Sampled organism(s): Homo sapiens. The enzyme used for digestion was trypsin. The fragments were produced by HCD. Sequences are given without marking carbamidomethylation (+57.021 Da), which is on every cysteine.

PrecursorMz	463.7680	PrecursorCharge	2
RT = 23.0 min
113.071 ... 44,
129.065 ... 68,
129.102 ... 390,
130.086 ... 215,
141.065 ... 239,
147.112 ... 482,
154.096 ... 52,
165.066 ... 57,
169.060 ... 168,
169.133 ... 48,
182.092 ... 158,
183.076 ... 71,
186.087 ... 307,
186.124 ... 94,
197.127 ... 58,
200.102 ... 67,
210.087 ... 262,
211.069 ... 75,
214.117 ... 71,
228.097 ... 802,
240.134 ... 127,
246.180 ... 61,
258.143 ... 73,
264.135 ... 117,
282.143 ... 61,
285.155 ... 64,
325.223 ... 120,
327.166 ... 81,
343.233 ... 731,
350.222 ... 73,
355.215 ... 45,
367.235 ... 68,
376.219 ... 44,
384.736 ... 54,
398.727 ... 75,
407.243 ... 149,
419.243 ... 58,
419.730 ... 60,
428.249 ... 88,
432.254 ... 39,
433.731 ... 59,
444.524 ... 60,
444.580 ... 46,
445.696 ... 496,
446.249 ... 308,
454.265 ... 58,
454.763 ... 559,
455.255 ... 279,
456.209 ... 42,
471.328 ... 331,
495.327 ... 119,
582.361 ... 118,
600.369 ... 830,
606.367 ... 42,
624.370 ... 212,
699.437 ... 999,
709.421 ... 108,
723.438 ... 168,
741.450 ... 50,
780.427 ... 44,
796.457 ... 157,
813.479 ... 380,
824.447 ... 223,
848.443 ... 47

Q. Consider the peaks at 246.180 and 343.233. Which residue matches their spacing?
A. A difference of 97.053 is observed; it matches proline (P), residue mass 97.053.

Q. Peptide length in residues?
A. 8 residues in total.

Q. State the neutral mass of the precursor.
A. First m/z − 1.00728, then × 2: 925.521 Da.

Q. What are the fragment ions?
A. 129.102 -> y(1)-H2O; 130.086 -> y(1)-NH3; 147.112 -> y(1); 169.133 -> internal-PV-CO; 186.124 -> internal-NV-CO; 197.127 -> internal-PV; 200.102 -> a(2); 210.087 -> b(2)-H2O; 211.069 -> b(2)-NH3; 214.117 -> internal-NV; 228.097 -> b(2); 240.134 -> internal-EK-H2O; 246.180 -> y(2); 258.143 -> internal-EK; 325.223 -> y(3)-H2O; 327.166 -> b(3); 343.233 -> y(3); 350.222 -> y(6)^2; 398.727 -> y(7)-NH3^2; 407.243 -> y(7)^2; 454.265 -> internal-VEKP; 454.763 -> parent-H2O^2; 455.255 -> parent-NH3^2; 456.209 -> b(4); 471.328 -> y(4); 582.361 -> y(5)-H2O; 600.369 -> y(5); 699.437 -> y(6); 780.427 -> b(7); 796.457 -> y(7)-NH3; 813.479 -> y(7)

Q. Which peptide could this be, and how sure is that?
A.
  [+42.0106]-ANVEKPVK: 99%

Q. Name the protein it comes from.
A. Golgi reassembly-stacking protein 1 (GORASP1, Q9BQQ3), residues 61 to 68; the same sequence is also encoded elsewhere (other genes: 1).

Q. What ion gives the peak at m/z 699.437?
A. The peak at m/z 699.437 is assigned to y(6), which represents the last 6 residues (VEKPVK), charge 1+.

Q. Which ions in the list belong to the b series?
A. b2, b3, b4 and b7.

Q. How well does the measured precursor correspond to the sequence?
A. The m/z calculates to 463.7689, so the error is -2.0 ppm.